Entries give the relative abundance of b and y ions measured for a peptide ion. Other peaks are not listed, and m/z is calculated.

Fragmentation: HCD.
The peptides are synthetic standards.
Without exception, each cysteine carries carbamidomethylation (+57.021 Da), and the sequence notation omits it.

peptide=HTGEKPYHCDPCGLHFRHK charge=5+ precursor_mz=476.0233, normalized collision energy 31
147.113   17.1 y1
239.114   32.5 b2
284.172   4.3 y2
296.135   7.2 b3
362.704   9.9 y5++
370.831   3.9 b9+++
384.535   17.6 y9+++
409.173   62.9 b10+++
419.246   3.8 y6++
422.877   9.2 y10+++
425.178   25.4 b4
447.756   17.4 y7++
475.728   60.3 b8++
521.907   13.5 y12+++
527.772   23.9 y8++
553.273   7.4 b5
576.298   100.0 y9++
587.341   18.9 y4
608.612   20.5 y14+++
613.256   17.2 b10++
633.812   14.6 y10++
713.332   4.7 y17+++
713.827   9.3 y11++
724.400   16.9 y5
782.356   8.8 y12++
894.506   8.4 y7

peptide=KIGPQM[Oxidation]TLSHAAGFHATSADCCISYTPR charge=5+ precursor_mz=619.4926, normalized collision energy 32
175.119   7.2 y1
242.186   2.5 b2
268.645   1.2 y4++
272.172   8.2 y2
299.208   1.3 b3
312.161   2.2 y5++
373.219   13.9 y3
531.605   5.1 b15+++
536.283   25.4 y4
555.284   6.3 b16+++
555.292   6.3 b10++
588.966   7.9 b17+++
590.811   3.9 b11++
617.977   6.0 b18+++
623.315   100.0 y5
626.329   5.0 b12++
641.656   4.3 b19+++
654.840   2.3 b13++
679.999   39.2 b20+++
728.374   4.5 b14++
733.342   6.6 b21+++
736.399   16.2 y6
796.904   3.7 b15++
832.422   5.3 b16++
896.429   2.2 y7
1019.494   5.4 b20++

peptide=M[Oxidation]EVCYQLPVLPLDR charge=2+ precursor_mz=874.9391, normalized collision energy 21
175.119   4.0 y1
277.085   12.7 b2
290.146   2.1 y2
376.154   20.4 b3
403.230   1.8 y3
500.283   74.1 y4
536.184   8.2 b4
613.367   15.3 y5
687.366   4.8 y11++
699.248   6.5 b5
712.435   2.8 y6
736.900   2.9 y12++
809.488   100.0 y7
827.306   13.7 b6
922.572   20.0 y8
940.390   49.8 b7
1050.631   11.3 y9
1136.511   7.3 b9
1213.694   9.6 y10
1249.596   19.9 b10
1373.725   17.6 y11
1472.793   4.9 y12

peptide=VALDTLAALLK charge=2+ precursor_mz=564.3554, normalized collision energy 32
147.113   11.5 y1
171.113   100.0 b2
260.197   20.0 y2
284.197   10.5 b3
314.723   0.6 y6++
365.247   1.6 y7++
373.281   18.2 y3
399.224   7.2 b4
444.318   21.6 y4
479.303   1.8 y9++
500.271   3.2 b5
514.821   0.7 y10++
515.355   40.5 y5
613.356   1.1 b6
628.439   22.9 y6
684.393   1.5 b7
729.487   45.1 y7
755.430   1.7 b8
844.514   79.6 y8
957.598   75.6 y9
1028.635   33.2 y10

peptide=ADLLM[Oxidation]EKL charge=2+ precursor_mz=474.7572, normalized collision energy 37
132.102   22.3 y1
187.071   74.2 b2
260.197   99.7 y2
300.155   32.8 b3
325.183   6.1 y5++
389.239   44.8 y3
413.239   3.2 b4
536.275   100.0 y4
649.359   73.8 y5
762.443   15.8 y6
877.470   7.5 y7

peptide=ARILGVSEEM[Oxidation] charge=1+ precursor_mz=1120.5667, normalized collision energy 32
228.146   11.4 b2
341.230   13.5 b3
454.314   15.4 b4
511.335   9.7 b5
610.404   10.6 b6
826.478   51.0 b8
955.521   100.0 b9

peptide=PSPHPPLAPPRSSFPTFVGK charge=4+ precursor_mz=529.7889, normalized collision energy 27
147.113   5.2 y1
185.092   11.3 b2
204.134   9.9 y2
210.106   2.4 b4++
258.632   2.8 b5++
303.203   2.0 y3
307.158   0.9 b6++
324.689   1.7 y6++
363.700   5.9 b7++
399.219   13.5 b8++
419.204   33.6 b4
440.575   2.8 y12+++
441.239   2.5 b13+++
450.271   1.0 y4
490.261   2.9 b14+++
516.257   3.1 b5
534.300   8.2 y15+++
556.295   2.3 b16+++
563.306   1.4 y10++
566.651   100.0 y16+++
605.318   2.1 b17+++
611.833   3.4 y11++
612.337   13.3 y17+++
644.688   21.5 y18+++
648.372   3.7 y6
660.359   13.1 y12++
661.354   3.6 b13++
673.699   17.6 y19+++
695.878   7.9 y13++
734.888   3.0 b14++
752.420   3.6 y14++
797.430   2.3 b8
800.946   10.9 y15++
833.939   2.1 b16++
849.472   17.7 y16++
907.473   3.5 b17++

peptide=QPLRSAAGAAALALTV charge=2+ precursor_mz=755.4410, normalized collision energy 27
118.086   12.7 y1
219.134   31.8 y2
226.119   6.9 b2
332.218   8.2 y3
339.203   5.5 b3
462.257   14.6 b10++
497.775   77.9 b11++
554.317   96.2 b12++
589.836   100.0 b13++
646.378   19.3 b14++
696.902   33.6 b15++
852.469   9.6 b9
923.506   16.6 b10
994.543   24.6 b11
1107.627   24.9 b12
1178.664   27.3 b13
1291.748   17.0 b14

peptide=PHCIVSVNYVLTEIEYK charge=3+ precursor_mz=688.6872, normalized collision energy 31
147.113   15.7 y1
235.119   9.2 b2
310.176   21.1 y2
347.671   4.5 b6++
395.150   7.0 b3
439.219   14.0 y3
448.242   3.7 y7++
454.226   25.0 b8++
508.234   14.4 b4
535.758   30.0 b9++
552.303   16.1 y4
585.292   4.3 b10++
607.302   27.6 b5
681.345   20.5 y5
694.334   18.7 b6
782.393   54.5 y6
793.403   12.1 b7
895.477   100.0 y7
907.445   61.5 b8
915.471   5.2 y15++
994.546   33.4 y8
1070.509   29.0 b9
1157.609   7.1 y9
1169.577   8.2 b10
1271.652   5.2 y10

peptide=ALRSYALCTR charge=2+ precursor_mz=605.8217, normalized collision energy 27
175.119   49.6 y1
185.128   22.3 b2
276.167   16.6 y2
341.230   48.5 b3
428.262   12.8 b4
436.197   11.8 y3
513.761   18.0 y8++
549.281   19.9 y4
570.303   19.4 y9++
591.325   21.7 b5
620.318   50.6 y5
662.362   18.4 b6
775.446   79.1 b7
783.382   30.1 y6
870.414   100.0 y7
935.477   39.7 b8
1036.524   34.3 b9